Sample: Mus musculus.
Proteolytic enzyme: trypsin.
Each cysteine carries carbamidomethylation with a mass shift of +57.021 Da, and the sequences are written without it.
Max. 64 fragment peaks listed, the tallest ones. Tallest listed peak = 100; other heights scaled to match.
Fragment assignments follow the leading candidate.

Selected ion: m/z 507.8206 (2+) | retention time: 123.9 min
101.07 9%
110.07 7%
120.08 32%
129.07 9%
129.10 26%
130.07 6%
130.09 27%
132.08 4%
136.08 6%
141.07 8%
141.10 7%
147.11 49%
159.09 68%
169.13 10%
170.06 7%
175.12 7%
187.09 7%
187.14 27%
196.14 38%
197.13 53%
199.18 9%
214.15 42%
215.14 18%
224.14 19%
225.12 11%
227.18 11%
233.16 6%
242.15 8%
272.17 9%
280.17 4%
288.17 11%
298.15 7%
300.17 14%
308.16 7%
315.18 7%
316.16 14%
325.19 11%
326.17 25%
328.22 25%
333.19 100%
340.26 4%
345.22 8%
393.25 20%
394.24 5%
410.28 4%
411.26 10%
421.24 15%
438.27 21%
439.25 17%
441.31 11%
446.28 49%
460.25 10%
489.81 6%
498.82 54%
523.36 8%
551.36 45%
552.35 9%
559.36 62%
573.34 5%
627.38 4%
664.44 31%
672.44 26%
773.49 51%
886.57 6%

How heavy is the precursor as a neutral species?
Evaluating 2 × (m/z − 1.00728) gives 1013.627 Da.

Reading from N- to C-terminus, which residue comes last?
It is lysine (K).

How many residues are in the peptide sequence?
It has 8 residues.

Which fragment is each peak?
147.11 [y1 +K], 333.19 [y2 +W], 446.28 [y3 +L], 559.36 [y4 +L], 672.44 [y5 +L], 773.49 [y6 +T], 886.57 [y7 +L], 242.15 [b2 +QL], 129.10 [y1-H2O], 130.09 [y1-NH3], 315.18 [y2-H2O], 316.16 [y2-NH3], 224.14 [b2-H2O], 225.12 [b2-NH3], 325.19 [b3-H2O], 326.17 [b3-NH3], 438.27 [b4-H2O], 439.25 [b4-NH3], 551.36 [b5-H2O], 664.44 [b6-H2O], 101.07 [a1], 214.15 [a2], 498.82 [precursor-H2O^2+], 187.14 [int. LT-CO], 197.13 [int. LT-H2O], 199.18 [int. LL-CO], 215.14 [int. LT], 227.18 [int. LL], 272.17 [int. LW-CO], 300.17 [int. LW], 328.22 [int. LTL], 340.26 [int. LLL], 441.31 [int. LTLL], 159.09 [imm(W)]

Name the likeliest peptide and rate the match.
{"QLTLLLWK": "high, 99%"}